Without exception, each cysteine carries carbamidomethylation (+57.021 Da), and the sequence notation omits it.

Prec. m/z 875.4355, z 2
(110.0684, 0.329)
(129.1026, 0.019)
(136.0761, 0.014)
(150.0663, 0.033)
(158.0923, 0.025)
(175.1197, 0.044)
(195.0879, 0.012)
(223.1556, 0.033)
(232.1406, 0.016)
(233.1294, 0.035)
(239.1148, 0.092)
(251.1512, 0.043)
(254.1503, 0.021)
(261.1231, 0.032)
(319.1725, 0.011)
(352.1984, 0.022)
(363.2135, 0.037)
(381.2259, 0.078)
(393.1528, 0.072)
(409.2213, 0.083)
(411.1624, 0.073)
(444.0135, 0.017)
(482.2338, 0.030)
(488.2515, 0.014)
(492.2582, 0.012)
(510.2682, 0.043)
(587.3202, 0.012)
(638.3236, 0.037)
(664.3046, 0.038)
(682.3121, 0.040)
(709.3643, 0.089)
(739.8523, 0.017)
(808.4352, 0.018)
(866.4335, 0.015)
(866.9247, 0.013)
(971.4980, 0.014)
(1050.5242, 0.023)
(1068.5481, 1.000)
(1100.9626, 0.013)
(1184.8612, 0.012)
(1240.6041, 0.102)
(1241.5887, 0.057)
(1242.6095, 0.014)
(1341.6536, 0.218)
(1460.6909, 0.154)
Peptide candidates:
  GTLHTGDPYVAGVYSGR (secure)
Chemical formula: C77H116N22O25
Precursor error: +4.7 ppm
Matched intensity: 80%
Bonds covered: 12 of 16
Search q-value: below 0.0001
Source protein: Translation initiation factor IF-2 (infB, A0AA87TFZ0)
Position in protein: 582-598
Observed mass: 1748.856 Da
Residues the ladder does not order: G1-L3, G6-D7, G12-V13
Peaks accounted for: 136.0761 immonium Y | 158.0923 y(1)-NH3 | 175.1197 y(1) | 223.1556 internal LH-CO | 232.1406 y(2) | 233.1294 internal PY-CO | 239.1148 internal HT | 251.1512 internal LH | 254.1503 b(3)-H2O | 261.1231 internal PY | 319.1725 y(3) | 352.1984 internal TLH | 381.2259 a(4) | 409.2213 b(4) | 411.1624 internal HTGD | 482.2338 y(4) | 488.2515 internal PYVAG | 492.2582 b(5)-H2O | 510.2682 b(5) | 587.3202 internal PYVAGV | 638.3236 y(6) | 664.3046 b(7)-H2O | 682.3121 b(7) | 709.3643 y(7) | 739.8523 y(14)++ | 808.4352 y(8) | 866.4335 precursor-H2O++ | 866.9247 precursor-NH3++ | 971.4980 y(9) | 1050.5242 y(10)-H2O | 1068.5481 y(10) | 1240.6041 y(12) | 1341.6536 y(13) | 1460.6909 y(14)-H2O

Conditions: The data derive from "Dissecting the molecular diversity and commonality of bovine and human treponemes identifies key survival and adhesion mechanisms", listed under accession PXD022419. Protease for the digest: trypsin. The peptides were measured on Q Exactive.